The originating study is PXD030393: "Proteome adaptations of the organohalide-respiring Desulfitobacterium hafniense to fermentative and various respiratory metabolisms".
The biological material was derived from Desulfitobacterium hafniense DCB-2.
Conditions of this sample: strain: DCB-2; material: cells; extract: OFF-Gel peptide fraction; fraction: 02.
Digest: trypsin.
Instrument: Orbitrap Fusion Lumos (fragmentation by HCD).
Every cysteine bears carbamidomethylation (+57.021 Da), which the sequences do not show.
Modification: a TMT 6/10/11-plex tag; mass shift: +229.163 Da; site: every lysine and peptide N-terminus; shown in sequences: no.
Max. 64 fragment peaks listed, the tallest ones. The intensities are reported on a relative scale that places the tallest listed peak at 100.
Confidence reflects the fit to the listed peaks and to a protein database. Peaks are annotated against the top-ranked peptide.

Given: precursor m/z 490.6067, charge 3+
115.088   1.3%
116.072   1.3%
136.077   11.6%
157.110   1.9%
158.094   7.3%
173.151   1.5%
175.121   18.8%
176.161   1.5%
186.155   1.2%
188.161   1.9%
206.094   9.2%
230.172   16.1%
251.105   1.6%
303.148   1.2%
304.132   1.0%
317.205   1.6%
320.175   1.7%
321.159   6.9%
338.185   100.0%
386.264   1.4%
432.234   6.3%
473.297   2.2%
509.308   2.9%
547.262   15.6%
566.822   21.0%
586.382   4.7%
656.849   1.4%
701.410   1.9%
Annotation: 175.121 (y1 +R), 338.185 (y2 +Y), 317.205 (b1 +S), 432.234 (b2 +D), 547.262 (b3 +D), 509.308 (b5++ +IK), 566.822 (b6++ +D), 157.110 (y1-H2O), 158.094 (y1-NH3), 320.175 (y2-H2O), 321.159 (y2-NH3), 473.297 (int. KD), 586.382 (int. DIK), 701.410 (int. DDIK), 136.077 (imm Y), 230.172 (intact tag)
Likeliest peptide: SDDIKDYR
Posterior probability: 99%
Mods: only the fixed ones | Formula: C58[13C]8H106N14[15N]2O21 | Theoretical neutral mass: 1468.7928 Da | Bonds covered: 6 of 7 | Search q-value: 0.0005